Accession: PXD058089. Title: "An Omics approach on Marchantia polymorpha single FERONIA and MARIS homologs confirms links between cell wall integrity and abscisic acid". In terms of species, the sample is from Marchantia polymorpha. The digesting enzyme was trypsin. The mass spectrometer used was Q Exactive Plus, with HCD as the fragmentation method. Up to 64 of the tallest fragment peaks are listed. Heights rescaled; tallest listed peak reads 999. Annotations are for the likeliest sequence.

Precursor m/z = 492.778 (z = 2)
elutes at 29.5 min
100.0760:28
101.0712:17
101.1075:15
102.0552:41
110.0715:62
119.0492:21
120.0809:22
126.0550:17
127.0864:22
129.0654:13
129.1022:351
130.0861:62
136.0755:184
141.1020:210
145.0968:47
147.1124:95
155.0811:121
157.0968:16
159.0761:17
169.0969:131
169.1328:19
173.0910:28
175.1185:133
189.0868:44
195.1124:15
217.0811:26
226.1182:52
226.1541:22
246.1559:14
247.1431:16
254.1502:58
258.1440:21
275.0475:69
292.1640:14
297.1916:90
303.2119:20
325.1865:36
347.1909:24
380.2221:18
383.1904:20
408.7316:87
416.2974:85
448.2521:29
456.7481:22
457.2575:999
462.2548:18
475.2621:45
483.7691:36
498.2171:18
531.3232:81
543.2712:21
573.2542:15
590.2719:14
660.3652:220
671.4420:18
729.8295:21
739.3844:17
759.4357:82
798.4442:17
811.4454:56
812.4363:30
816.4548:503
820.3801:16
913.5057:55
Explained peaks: 101.1075 is K immonium | 102.0552 is E immonium | 127.0864 is internal PG-CO | 129.1022 is internal GV-CO | 141.1020 is a2 | 155.0811 is internal PG | 157.0968 is internal GV | 169.0969 is b2 | 175.1185 is y1 | 226.1182 is b3 | 254.1502 is internal PGV | 297.1916 is a4 | 303.2119 is y2 | 325.1865 is b4 | 380.2221 is y6++ | 383.1904 is internal PGVE | 408.7316 is y7++ | 416.2974 is y3 | 448.2521 is y8-H2O++ | 457.2575 is y8++ | 483.7691 is parent-H2O++ | 498.2171 is internal PGVED | 531.3232 is y4 | 660.3652 is y5 | 759.4357 is y6 | 798.4442 is y7-H2O | 816.4548 is y7 | 913.5057 is y8
Shortlist:
* APGVEDLKR [0.99]
Modified residues: none
Backbone bonds with an ion: 8 of 8